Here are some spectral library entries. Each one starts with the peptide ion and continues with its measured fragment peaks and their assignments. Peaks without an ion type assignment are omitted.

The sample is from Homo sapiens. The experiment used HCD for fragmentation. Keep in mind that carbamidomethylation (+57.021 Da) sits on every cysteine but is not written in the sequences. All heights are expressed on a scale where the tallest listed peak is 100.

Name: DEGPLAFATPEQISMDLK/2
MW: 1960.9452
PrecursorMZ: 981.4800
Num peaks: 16
147.113 18 y1
260.197 13 y2
268.166 9 int(GPL)
284.124 17 int(EGP)
355.161 16 int(PEQ)
397.209 8 int(EGPL)
593.298 39 y5
706.376 12 y6
712.329 11 b7-H2O
1060.537 100 y9
1161.593 62 y10
1232.620 60 y11
1361.694 14 y12-H2O
1362.705 14 y12-H2O 13C
1379.695 72 y12
1450.712 39 y13
Probability: 99%

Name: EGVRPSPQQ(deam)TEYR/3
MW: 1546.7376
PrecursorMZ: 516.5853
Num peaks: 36
129.102 15 int(GV-CO)
136.075 4 imm. Y
157.096 12 int(GV)
169.059 3 b2-H2O
175.119 18 y1
185.091 7 int(PS)
187.071 4 b2
226.118 23 int(PQ)
231.096 3 int(Q(deam)T)
284.639 4 y4 2+
321.157 3 y2-NH3
338.180 42 y2
362.192 3 b7 2+
410.204 4 int(PSPQ)
424.229 59 b4-H2O
426.225 7 b8 2+
442.238 4 b4
452.713 7 y7-H2O 2+
453.205 22 y7-NH3 2+
461.715 14 y7 2+
467.221 24 y3
568.271 68 y4
608.313 100 b6-H2O
623.296 3 y10-NH3 2+
626.328 21 b6
631.805 4 y10 2+
679.301 22 y5-H2O
697.314 78 y5
709.852 4 y12 2+
807.358 8 y6-H2O
808.344 28 y6-NH3
825.370 14 y6
833.428 19 b8-H2O
851.428 10 b8
922.425 4 y7
962.464 6 b9-H2O
Probability: 99%

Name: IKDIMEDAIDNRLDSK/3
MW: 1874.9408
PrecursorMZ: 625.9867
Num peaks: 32
129.102 100 y1-H2O
130.086 8 y1-NH3
147.113 8 y1
216.136 5 y2-H2O
217.118 2 y2-NH3
234.145 52 y2
242.186 10 b2
349.171 3 y3
357.213 10 b3
366.703 3 y6 2+
376.118 9 int(MED)
424.218 2 y7 2+
462.255 2 y4
480.757 2 y8 2+
499.263 24 int(IDNR)
516.278 3 y9 2+
516.775 3 y9 2+ 13C
588.292 4 y15 3+
638.314 3 y11 2+
638.814 3 y11 2+ 13C
703.834 18 y12 2+
714.396 2 y6-H2O
732.405 20 y6
760.374 10 y13 2+
817.887 33 y14 2+
829.412 4 y7-H2O
847.430 14 y7
881.933 3 y15 2+
960.510 9 y8
1031.548 13 y9
1146.576 9 y10
1275.616 4 y11
Probability: 99%

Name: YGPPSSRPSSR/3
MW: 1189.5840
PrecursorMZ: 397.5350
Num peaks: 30
112.087 2 imm. R-NH3
127.086 15 int(GP-CO)
136.076 75 imm. Y
155.081 8 int(GP)
157.097 2 int(PS-CO)
158.092 1 y1-NH3
175.119 9 y1
185.092 2 int(PS)
193.097 7 a2
221.092 5 b2
262.151 1 y2
291.822 3 y8 3+
324.173 8 y9 3+
345.188 2 y6 2+
349.183 2 y3
388.703 10 y7 2+
428.224 12 y4-H2O
428.716 12 y8-NH3 2+
437.229 100 y8 2+
446.235 11 y4
476.750 4 y9-H2O 2+
477.243 7 y9-NH3 2+
485.756 32 y9 2+
505.261 4 y10-H2O 2+
514.267 60 y10 2+
672.341 4 y6-NH3
759.373 9 y7-NH3
776.399 2 y7
856.426 18 y8-NH3
873.452 4 y8
Probability: 99%

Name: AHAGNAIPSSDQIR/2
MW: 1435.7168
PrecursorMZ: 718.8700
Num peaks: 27
110.072 11 imm. H
175.119 9 y1
181.109 12 a2
209.104 92 b2
243.107 2 int(AGN)
262.129 3 b3-H2O
280.141 32 b3
314.147 4 int(AGNA)
337.163 4 b4
416.262 13 y3
423.212 2 a5
434.178 7 b5-NH3
451.206 11 b5
505.220 9 b6-NH3
522.244 26 b6
607.334 8 a7
617.317 2 b7-H2O
618.303 6 b7-NH3
635.326 27 b7
705.357 3 y6
784.400 2 y7-H2O
785.372 2 y7-NH3
802.407 100 y7
915.488 19 y8
1100.576 7 y10
1157.591 32 y11
1228.629 56 y12
Probability: 99%